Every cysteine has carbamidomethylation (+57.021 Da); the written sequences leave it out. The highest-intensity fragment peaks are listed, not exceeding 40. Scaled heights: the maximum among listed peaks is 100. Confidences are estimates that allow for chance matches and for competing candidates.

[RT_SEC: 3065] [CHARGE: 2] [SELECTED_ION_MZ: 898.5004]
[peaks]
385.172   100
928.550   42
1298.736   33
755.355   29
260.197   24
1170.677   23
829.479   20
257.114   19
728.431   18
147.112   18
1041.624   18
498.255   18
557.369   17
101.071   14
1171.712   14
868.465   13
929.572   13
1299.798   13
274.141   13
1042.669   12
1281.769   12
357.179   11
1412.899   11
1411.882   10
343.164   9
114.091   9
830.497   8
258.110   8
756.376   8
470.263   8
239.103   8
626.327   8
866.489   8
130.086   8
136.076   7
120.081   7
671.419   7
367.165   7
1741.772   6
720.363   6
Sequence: [+42.0106]-VDQIQEIVTGNPTVIK
Estimated probability: 90%
Close rivals: none found
Modifications: acetylation on the N-terminus
Molecular formula: C79H134N20O27
Precursor error: +7.5 ppm
Protein's organism: Homo sapiens
Neutral mass: 1794.986 Da
Order not fixed by the main ion series: V1-D2, P12-V14
Annotated peaks: 147.112 (y1); 260.197 (y2); 557.369 (y5); 671.419 (y6); 728.431 (y7); 829.479 (y8); 928.550 (y9); 1041.624 (y10); 1170.677 (y11); 1298.736 (y12); 257.114 (b2); 385.172 (b3); 498.255 (b4); 626.327 (b5); 755.355 (b6); 130.086 (y1-NH3); 239.103 (b2-H2O); 367.165 (b3-H2O); 114.091 (a1); 357.179 (a3); 470.263 (a4); 258.110 (int(QE)); 101.071 (immonium Q)

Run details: The sample originates from Homo sapiens. Protein cleavage by trypsin. Fragment ions were generated by HCD.